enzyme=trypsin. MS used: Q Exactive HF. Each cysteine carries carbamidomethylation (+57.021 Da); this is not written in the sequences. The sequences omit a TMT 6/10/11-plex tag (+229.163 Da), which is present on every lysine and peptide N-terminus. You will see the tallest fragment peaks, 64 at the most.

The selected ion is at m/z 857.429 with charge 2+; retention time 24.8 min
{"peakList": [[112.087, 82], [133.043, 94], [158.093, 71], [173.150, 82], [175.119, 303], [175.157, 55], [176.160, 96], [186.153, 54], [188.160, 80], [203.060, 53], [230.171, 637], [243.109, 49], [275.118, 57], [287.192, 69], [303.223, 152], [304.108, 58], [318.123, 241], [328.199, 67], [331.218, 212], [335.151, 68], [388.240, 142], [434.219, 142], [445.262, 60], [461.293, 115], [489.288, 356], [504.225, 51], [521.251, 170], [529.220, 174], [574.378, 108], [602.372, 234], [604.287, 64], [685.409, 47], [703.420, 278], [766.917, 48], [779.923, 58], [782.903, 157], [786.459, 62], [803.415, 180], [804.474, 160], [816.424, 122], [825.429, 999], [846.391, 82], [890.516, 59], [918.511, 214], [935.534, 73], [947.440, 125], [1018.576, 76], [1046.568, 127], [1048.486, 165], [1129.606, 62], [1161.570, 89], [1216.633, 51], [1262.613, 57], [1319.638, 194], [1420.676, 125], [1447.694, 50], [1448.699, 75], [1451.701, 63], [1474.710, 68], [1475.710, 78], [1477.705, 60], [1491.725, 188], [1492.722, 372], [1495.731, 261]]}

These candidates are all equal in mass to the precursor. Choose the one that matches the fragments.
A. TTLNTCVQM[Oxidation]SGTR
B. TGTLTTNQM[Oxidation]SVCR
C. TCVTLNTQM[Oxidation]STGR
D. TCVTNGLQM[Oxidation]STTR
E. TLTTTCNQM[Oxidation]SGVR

It's B: TGTLTTNQM[Oxidation]SVCR. Match counts for b and y ions: 2 for A, 12 for B, 2 for C, 2 for D and 2 for E.

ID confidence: 99%
Peaks accounted for: 175.119: y1 | 335.151: y2 | 434.219: y3 | 521.251: y4 | 331.218: b1 | 388.240: b2 | 489.288: b3 | 602.372: b4 | 703.420: b5 | 804.474: b6 | 918.511: b7 | 1046.568: b8 | 158.093: y1-NH3 | 318.123: y2-NH3 | 504.225: y4-NH3 | 846.391: y7-CH4SO | 947.440: y8-CH4SO | 1048.486: y9-CH4SO | 1161.570: y10-CH4SO | 604.287: y10-H2O++ | 1262.613: y11-CH4SO | 1319.638: y12-CH4SO | 685.409: b5-H2O | 786.459: b6-H2O | 1129.606: b9-CH4SO | 1216.633: b10-CH4SO | 303.223: a1 | 461.293: a3 | 574.378: a4 | 890.516: a7 | 1018.576: a8 | 825.429: precursor-CH4SO++ | 112.087: imm. R-NH3 | 133.043: imm. C(cam) | 230.171: tag ion